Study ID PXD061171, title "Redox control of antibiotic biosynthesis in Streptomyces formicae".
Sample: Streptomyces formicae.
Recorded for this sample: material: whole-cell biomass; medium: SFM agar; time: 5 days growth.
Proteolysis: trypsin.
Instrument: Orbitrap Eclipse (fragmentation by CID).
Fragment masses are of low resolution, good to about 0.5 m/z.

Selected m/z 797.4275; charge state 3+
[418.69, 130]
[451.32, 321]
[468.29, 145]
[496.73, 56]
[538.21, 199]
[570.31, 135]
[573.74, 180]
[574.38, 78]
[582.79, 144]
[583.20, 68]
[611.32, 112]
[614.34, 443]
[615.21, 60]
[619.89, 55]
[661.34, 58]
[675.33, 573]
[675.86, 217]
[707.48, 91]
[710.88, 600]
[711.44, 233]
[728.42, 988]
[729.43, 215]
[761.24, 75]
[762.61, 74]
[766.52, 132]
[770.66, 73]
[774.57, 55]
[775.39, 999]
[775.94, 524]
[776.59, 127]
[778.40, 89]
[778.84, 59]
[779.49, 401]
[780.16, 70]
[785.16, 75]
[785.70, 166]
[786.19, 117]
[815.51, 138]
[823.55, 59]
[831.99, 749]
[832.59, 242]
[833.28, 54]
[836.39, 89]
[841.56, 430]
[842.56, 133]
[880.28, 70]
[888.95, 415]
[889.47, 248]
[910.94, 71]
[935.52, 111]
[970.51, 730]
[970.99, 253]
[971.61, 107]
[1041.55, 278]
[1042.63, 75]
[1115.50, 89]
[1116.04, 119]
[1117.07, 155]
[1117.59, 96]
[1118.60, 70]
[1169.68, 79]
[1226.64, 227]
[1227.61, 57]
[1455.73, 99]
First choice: [+304.2071]-QHHEVGTAGQAEINYK[+304.2071] (0.98)
PTMs: a TMTpro tag on the N-terminus and a TMTpro tag on K16 | Theoretical neutral mass: 2389.2636 Da | Precursor error: -1.2 ppm | Matched intensity: 66% | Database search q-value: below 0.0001
Peak assignments: 451.32 is y1, 614.34 is y2, 728.42 is y3, 841.56 is y4, 970.51 is y5, 1041.55 is y6, 1169.68 is y7, 1226.64 is y8, 1455.73 is y11, 778.40 is y12^2, 910.94 is y14^2, 570.31 is b2, 707.48 is b3, 836.39 is b4, 418.69 is b4^2, 935.52 is b5, 468.29 is b5^2, 496.73 is b6^2, 582.79 is b8^2, 611.32 is b9^2, 675.33 is b10^2, 710.88 is b11^2, 775.39 is b12^2, 831.99 is b13^2, 888.95 is b14^2, 573.74 is b8-18^2, 766.52 is b12-18^2, 615.21 is y2 iso1, 729.43 is y3 iso1, 1042.63 is y6 iso1, 1227.61 is y8 iso1